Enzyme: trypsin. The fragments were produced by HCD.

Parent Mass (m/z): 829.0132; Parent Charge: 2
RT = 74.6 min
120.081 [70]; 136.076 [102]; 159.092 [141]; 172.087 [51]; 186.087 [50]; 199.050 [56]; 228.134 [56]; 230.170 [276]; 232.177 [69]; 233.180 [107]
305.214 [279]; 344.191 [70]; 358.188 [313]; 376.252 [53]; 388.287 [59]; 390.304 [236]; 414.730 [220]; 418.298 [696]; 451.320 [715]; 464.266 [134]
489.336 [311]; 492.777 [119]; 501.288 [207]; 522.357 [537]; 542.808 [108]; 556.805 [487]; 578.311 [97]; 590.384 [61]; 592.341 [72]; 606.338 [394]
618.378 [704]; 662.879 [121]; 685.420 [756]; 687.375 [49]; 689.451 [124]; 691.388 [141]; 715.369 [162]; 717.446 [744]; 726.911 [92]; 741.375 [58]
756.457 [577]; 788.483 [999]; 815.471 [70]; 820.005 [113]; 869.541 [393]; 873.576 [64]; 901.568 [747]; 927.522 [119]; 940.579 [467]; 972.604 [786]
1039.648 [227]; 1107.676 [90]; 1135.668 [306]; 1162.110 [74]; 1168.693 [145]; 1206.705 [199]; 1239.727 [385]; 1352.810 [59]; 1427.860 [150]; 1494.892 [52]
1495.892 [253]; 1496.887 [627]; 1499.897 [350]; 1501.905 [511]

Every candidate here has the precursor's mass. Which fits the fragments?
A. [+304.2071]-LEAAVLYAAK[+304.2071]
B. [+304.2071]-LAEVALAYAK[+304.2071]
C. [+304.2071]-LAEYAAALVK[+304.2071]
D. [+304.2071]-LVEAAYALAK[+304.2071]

It's B: [+304.2071]-LAEVALAYAK[+304.2071]. b and y ions matched to peaks: 12 for A, 18 for B, 8 for C and 10 for D.

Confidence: firm, 99%
Fragment assignments:
m/z 451.320: y1
m/z 522.357: y2
m/z 685.420: y3
m/z 756.457: y4
m/z 869.541: y5
m/z 940.579: y6
m/z 1039.648: y7
m/z 1168.693: y8
m/z 1239.727: y9
m/z 418.298: b1
m/z 489.336: b2
m/z 618.378: b3
m/z 717.446: b4
m/z 788.483: b5
m/z 901.568: b6
m/z 972.604: b7
m/z 1135.668: b8
m/z 1206.705: b9
m/z 390.304: a1
m/z 590.384: a3
m/z 689.451: a4
m/z 873.576: a6
m/z 1107.676: a8
m/z 820.005: parent-H2O(2+)
m/z 136.076: imm. Y
m/z 305.214: tag ion